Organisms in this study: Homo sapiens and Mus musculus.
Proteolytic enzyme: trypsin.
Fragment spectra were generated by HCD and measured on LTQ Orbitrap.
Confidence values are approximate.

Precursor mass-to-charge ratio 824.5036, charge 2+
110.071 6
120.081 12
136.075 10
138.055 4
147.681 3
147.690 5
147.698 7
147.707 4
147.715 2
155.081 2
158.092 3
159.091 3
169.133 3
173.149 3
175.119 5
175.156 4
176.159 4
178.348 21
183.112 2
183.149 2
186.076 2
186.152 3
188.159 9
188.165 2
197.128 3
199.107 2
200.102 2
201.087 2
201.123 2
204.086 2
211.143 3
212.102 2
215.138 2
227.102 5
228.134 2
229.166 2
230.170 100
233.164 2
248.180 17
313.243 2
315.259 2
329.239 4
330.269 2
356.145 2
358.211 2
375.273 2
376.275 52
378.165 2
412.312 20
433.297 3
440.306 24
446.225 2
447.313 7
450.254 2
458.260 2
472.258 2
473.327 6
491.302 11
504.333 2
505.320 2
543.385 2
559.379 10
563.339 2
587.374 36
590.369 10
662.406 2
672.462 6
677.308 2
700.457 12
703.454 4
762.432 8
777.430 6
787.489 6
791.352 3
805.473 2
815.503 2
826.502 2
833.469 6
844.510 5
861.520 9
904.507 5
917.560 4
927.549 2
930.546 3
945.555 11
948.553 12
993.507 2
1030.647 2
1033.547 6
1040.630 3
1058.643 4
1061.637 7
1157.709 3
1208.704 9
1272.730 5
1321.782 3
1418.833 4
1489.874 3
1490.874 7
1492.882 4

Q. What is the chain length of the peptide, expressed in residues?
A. It has 11 residues.

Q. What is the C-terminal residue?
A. Lysine, K.

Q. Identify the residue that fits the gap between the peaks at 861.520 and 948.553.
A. The distance between the peaks is 87.033, which fits the residue mass of serine (S), 87.032.

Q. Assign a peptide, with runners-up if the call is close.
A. [TMT6plex]-PIFISGTIVDK[TMT6plex] 99%

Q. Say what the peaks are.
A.
- 120.081: immonium F
- 183.112: internal-IS-H2O
- 197.128: internal-TI-H2O
- 201.123: internal-IS
- 215.138: internal-TI
- 230.170: tag ion
- 376.275: y1
- 412.312: a2
- 440.306: b2
- 491.302: y2
- 559.379: a3
- 587.374: b3
- 590.369: y3
- 672.462: a4
- 700.457: b4
- 703.454: y4
- 787.489: b5
- 815.503: p-H2O^2+
- 826.502: b6-H2O
- 844.510: b6
- 861.520: y6
- 917.560: a7
- 927.549: b7-H2O
- 930.546: y7-H2O
- 945.555: b7
- 948.553: y7
- 1030.647: a8
- 1040.630: b8-H2O
- 1058.643: b8
- 1061.637: y8
- 1157.709: b9
- 1208.704: y9
- 1272.730: b10
- 1321.782: y10

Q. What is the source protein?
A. Methionine synthase (MTR, Q99707, Homo sapiens), residues 221 to 231 (shared; other genes: 1).

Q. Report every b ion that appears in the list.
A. b2, b3, b4, b5, b6, b7, b8, b9 and b10.